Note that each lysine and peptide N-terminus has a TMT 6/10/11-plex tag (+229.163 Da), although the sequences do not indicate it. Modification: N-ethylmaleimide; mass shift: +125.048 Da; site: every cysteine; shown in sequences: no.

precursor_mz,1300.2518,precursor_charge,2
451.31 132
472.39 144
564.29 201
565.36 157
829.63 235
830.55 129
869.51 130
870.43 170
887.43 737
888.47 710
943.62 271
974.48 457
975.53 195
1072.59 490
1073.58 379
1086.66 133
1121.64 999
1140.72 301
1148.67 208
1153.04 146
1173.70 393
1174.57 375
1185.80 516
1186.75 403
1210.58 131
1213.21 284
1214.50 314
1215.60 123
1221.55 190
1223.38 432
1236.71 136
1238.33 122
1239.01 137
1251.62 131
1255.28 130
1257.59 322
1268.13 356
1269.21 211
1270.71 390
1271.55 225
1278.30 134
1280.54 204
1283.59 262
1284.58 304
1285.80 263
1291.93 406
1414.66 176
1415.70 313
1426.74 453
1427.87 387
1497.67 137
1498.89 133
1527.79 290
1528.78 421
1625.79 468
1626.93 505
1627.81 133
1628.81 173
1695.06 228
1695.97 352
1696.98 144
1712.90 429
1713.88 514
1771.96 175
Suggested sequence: EIKNELLQAQSPPELYLR
Match probability: 99%
PTMs: only the fixed ones; Formula: C112[13C]8H197N27[15N]2O34; Neutral mass: 2598.489 Da
Ion assignments:
ion	m/z
y3	451.31
b2	472.39
y4	564.29
b3	829.63
b3 iso1	830.55
y7-H2O	869.51
y7-NH3	870.43
y7	887.43
b4	943.62
y8	974.48
y8 iso1	975.53
b5	1072.59
b5 iso1	1073.58
y17++	1121.64
y10	1173.70
b6	1185.80
b6 iso1	1186.75
b17++	1213.21
y11-H2O	1283.59
y12	1414.66
b8	1426.74
b8 iso1	1427.87
b9	1497.67
y13	1527.79
b10	1625.79
b10 iso1	1626.93
b11-H2O	1695.06
b11	1712.90
b11 iso1	1713.88

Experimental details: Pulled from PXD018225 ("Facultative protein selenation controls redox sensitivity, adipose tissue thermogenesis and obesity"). The biological source of the sample is Mus musculus. Tissue homogenized with TCEP and iodoacetamide or NEM alkylation, LysC/trypsin digestion, C18 SPE; nanoLC C18 180 min gradient, data-dependent MS/MS on Orbitrap (Fusion/Velos), some experiments with TMT SPS-MS3 quantitation. Protein digestion was performed with trypsin. Tandem mass spectra were obtained on LTQ Orbitrap Velos by means of CID fragmentation. Fragments were measured at unit resolution, so match them within 0.5 m/z.